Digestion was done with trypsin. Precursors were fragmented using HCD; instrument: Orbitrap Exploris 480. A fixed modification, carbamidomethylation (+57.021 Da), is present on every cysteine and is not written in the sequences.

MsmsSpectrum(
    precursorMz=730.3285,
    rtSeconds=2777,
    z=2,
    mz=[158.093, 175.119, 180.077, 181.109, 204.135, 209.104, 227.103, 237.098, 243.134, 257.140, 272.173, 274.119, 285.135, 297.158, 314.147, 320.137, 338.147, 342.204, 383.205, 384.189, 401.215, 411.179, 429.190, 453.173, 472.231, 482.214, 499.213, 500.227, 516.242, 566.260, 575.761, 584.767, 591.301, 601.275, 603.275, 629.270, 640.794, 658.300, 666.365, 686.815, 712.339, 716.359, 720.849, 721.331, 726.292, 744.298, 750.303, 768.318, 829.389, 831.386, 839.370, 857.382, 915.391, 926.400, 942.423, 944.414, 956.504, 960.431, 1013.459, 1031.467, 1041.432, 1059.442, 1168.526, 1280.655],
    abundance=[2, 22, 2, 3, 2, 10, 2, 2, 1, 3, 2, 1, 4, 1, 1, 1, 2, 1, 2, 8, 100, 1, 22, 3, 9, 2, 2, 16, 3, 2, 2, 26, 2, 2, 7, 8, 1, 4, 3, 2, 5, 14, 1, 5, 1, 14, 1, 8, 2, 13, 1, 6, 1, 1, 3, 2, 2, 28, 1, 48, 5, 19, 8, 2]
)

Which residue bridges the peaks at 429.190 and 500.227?
The two peaks differ by 71.037; this matches alanine (A), residue mass 71.037.

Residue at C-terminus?
Arginine, i.e. R.

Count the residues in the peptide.
The peptide has 13 residues.

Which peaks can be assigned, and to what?
175.12 = y1 +R, 401.22 = y3 +PE, 516.24 = y4 +D, 603.28 = y5 +S, 716.36 = y6 +I, 831.39 = y7 +D, 960.43 = y8 +E, 1031.47 = y9 +A, 1168.53 = y10 +H, 584.77 = y10(2+), 658.30 = y11(2+) +F, 686.82 = y12(2+) +G, 429.19 = b4, 500.23 = b5 +A, 629.27 = b6 +E, 744.30 = b7 +D, 857.38 = b8 +I, 944.41 = b9 +S, 1059.44 = b10 +D, 158.09 = y1-NH3, 383.21 = y3-H2O, 384.19 = y3-NH3, 499.21 = y4-NH3, 942.42 = y8-H2O, 1013.46 = y9-H2O, 575.76 = y10-H2O(2+), 274.12 = b3-H2O, 411.18 = b4-H2O, 482.21 = b5-H2O, 726.29 = b7-H2O, 839.37 = b8-H2O, 926.40 = b9-H2O, 1041.43 = b10-H2O, 472.23 = a5, 601.28 = a6, 829.39 = a8, 181.11 = internal HA-CO, 209.10 = internal HA, 227.10 = internal PE, 257.14 = internal FH-CO, 285.14 = internal FH, 320.14 = internal HAE-H2O, 338.15 = internal HAE, 453.17 = internal HAED

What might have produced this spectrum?
SGFHAEDISDPER
Confidence: firm

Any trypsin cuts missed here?
Zero.